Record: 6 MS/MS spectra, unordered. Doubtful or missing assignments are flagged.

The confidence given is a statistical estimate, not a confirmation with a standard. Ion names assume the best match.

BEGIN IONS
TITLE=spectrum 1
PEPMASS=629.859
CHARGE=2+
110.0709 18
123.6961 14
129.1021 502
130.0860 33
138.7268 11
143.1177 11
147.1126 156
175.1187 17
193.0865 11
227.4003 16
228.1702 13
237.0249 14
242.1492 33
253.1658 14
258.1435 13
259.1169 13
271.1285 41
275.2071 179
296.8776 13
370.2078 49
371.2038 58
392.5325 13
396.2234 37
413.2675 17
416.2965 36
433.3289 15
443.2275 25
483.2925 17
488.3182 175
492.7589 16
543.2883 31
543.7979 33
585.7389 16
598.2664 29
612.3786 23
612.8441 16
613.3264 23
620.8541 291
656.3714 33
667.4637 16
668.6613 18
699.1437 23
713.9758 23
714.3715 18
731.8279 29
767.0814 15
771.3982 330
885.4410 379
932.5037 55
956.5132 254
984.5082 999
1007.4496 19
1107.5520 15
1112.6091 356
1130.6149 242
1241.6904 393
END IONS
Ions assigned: 984.5082 -> b8 | 129.1021 -> y1-H2O | 885.4410 -> b7 | 1112.6091 -> b9 | 771.3982 -> b6 | 620.8541 -> precursor-H2O^2 | 956.5132 -> a8 | 275.2071 -> y2 | 488.3182 -> y4 | 147.1126 -> y1 | 932.5037 -> y8 | 656.3714 -> b5 | 130.0860 -> y1-NH3 | 543.2883 -> b4 | 443.2275 -> b7^2 | 492.7589 -> b8^2 | 228.1702 -> internal-VK | 143.1177 -> a1
Leading candidate: [Carbamidomethyl]-LRSEIDNVKK
Confidence: tentative, 60%
Also possible: anything else (tentative, 40%)
Neutral mass: 1257.703 Da

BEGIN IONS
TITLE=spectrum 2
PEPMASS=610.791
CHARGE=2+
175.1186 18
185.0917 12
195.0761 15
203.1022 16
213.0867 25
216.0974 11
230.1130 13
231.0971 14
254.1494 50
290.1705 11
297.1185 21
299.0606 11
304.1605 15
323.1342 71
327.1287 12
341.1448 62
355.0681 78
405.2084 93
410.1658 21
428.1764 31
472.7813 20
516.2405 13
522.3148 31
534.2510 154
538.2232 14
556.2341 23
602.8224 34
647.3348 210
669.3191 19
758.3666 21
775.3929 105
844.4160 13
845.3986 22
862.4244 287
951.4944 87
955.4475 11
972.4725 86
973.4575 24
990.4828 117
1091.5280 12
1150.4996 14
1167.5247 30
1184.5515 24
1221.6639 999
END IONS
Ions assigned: 862.4244 -> y7 | 647.3348 -> y5 | 534.2510 -> y4 | 990.4828 -> y8 | 775.3929 -> y6 | 405.2084 -> y3 | 972.4725 -> y8-H2O | 341.1448 -> b3-H2O | 428.1764 -> b4-H2O | 213.0867 -> b2-H2O | 973.4575 -> y8-NH3 | 556.2341 -> b5-H2O | 845.3986 -> y7-NH3 | 758.3666 -> y6-NH3 | 669.3191 -> b6-H2O | 175.1186 -> y1 | 203.1022 -> a2 | 231.0971 -> b2 | 844.4160 -> y7-H2O | 230.1130 -> internal-TQ | 516.2405 -> y4-H2O | 1091.5280 -> y9 | 216.0974 -> internal-QS
Leading candidate: ETQSQLESE[Methyl]R
Confidence: tentative, 60%
Also possible: ETQSQLE[Methyl]SER (speculative, 10%); anything else (speculative, 30%)
Too few site-determining ions to place the modification firmly.
Neutral mass: 1219.567 Da

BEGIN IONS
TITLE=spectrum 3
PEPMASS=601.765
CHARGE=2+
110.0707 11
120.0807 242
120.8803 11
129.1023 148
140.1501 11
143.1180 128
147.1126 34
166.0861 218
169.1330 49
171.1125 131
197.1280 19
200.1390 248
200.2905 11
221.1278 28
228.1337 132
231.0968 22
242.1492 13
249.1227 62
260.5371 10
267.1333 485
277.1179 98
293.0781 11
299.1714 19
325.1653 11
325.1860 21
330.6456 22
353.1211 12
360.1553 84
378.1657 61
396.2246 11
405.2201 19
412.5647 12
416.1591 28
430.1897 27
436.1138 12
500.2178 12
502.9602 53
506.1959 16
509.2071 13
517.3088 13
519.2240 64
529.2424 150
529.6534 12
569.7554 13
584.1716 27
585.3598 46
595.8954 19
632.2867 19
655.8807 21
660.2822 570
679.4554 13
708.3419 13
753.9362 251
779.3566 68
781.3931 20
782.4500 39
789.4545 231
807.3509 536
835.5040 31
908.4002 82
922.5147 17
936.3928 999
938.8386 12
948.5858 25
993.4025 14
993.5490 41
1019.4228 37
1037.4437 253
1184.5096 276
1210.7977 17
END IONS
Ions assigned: 936.3928 -> b8 | 267.1333 -> y2 | 1037.4437 -> b9 | 200.1390 -> a2 | 120.0807 -> imm(F) | 166.0861 -> y1 | 228.1337 -> b2 | 908.4002 -> a8 | 249.1227 -> y2-H2O | 1019.4228 -> b9-H2O | 231.0968 -> internal-TE
Leading candidate: NLTEGEEYTF
Confidence: tentative, 50%
Also possible: anything else (tentative, 50%)
Neutral mass: 1201.515 Da

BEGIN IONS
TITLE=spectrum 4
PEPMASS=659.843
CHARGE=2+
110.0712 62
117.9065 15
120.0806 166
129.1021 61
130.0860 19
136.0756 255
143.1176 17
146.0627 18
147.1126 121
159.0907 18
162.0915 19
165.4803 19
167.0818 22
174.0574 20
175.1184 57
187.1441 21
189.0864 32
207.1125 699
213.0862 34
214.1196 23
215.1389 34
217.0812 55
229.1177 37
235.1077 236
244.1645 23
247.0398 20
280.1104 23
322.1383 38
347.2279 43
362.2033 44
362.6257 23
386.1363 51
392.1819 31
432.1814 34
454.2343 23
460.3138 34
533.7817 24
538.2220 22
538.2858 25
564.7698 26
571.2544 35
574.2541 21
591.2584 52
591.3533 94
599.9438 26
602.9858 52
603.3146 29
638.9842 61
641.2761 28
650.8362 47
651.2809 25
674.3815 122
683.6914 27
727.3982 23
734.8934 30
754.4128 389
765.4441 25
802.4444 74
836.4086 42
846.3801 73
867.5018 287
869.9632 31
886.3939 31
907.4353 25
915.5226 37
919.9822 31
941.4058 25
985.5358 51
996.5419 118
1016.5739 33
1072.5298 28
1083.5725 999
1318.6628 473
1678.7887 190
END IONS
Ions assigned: 1083.5725 -> y9 | 207.1125 -> a2 | 754.4128 -> y6 | 867.5018 -> y7 | 136.0756 -> imm(Y) | 235.1077 -> b2 | 120.0806 -> imm(F) | 147.1126 -> y1 | 996.5419 -> y8 | 591.3533 -> y5 | 129.1021 -> y1-H2O | 217.0812 -> internal-SE | 347.2279 -> y3 | 322.1383 -> b3 | 460.3138 -> y4 | 189.0864 -> internal-SE-CO | 533.7817 -> y9-NH3^2 | 130.0860 -> y1-NH3
Leading candidate: SFSELYMLSLK with an M+1 precursor
Confidence: firm, 99%
Chemical formula: C61H96N12O18S
Bonds covered: 8 of 10
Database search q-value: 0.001
Neutral mass: 1317.671 Da (M+1 peak)

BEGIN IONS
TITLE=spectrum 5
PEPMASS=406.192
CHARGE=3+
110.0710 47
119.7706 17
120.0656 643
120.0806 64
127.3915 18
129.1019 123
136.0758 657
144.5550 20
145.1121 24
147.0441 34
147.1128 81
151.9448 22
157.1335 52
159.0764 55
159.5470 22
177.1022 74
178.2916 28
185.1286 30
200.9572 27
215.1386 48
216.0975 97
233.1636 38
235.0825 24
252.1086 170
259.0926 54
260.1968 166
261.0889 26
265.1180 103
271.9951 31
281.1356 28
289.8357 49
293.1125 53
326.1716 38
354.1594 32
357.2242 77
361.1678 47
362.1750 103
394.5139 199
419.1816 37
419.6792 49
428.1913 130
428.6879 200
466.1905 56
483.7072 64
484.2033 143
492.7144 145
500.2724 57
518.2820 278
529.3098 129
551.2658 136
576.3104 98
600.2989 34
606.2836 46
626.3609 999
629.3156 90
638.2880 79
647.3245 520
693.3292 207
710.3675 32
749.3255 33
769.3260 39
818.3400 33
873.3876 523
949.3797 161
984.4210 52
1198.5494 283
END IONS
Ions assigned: 120.0656 -> y1 | 428.6879 -> b7^2 | 252.1086 -> b2 | 492.7144 -> b8^2 | 484.2033 -> b8-NH3^2 | 638.2880 -> b5 | 483.7072 -> b8-H2O^2 | 984.4210 -> b8 | 419.6792 -> b7-H2O^2 | 215.1386 -> y2-H2O | 110.0710 -> imm(H) | 769.3260 -> b6 | 235.0825 -> b2-NH3
Leading candidate: NHKEEMSQLT
Confidence: firm, 99%
Chemical formula: C49H81N15O19S
Bonds covered: 6 of 9
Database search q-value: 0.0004
Neutral mass: 1215.554 Da

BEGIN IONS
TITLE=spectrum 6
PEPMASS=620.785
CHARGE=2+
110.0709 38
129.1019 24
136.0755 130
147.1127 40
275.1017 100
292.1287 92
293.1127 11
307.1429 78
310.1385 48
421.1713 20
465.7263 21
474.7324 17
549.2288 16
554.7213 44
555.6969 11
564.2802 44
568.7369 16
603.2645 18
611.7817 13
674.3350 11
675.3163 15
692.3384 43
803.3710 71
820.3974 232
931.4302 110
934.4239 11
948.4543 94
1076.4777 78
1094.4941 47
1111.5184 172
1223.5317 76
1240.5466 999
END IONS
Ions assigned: 820.3974 -> y6 | 931.4302 -> y7-H2O | 275.1017 -> b2-NH3 | 292.1287 -> b2 | 803.3710 -> y6-NH3 | 692.3384 -> y5 | 147.1127 -> y1 | 129.1019 -> y1-H2O | 421.1713 -> b3 | 549.2288 -> b4 | 675.3163 -> y5-NH3 | 611.7817 -> precursor-H2O^2 | 674.3350 -> y5-H2O
Leading candidate: KM[Dioxidation]EQMREEK
Confidence: good, 85%
Also possible: anything else (speculative, 15%)
Chemical formula: C48H85N15O19S2
Bonds covered: 4 of 8
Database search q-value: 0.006
Neutral mass: 1239.555 Da

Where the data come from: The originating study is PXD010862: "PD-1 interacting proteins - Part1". The origin of the sample is Mus musculus. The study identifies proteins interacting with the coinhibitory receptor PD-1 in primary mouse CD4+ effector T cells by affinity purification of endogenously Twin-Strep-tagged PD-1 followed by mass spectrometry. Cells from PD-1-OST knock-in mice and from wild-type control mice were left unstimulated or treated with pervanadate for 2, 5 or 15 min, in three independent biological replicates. Protein digestion was performed with trypsin. The measurements were made on Orbitrap Fusion Lumos. Multiply charged fragments may be listed at their singly charged m/z, since the data were charge-deconvoluted.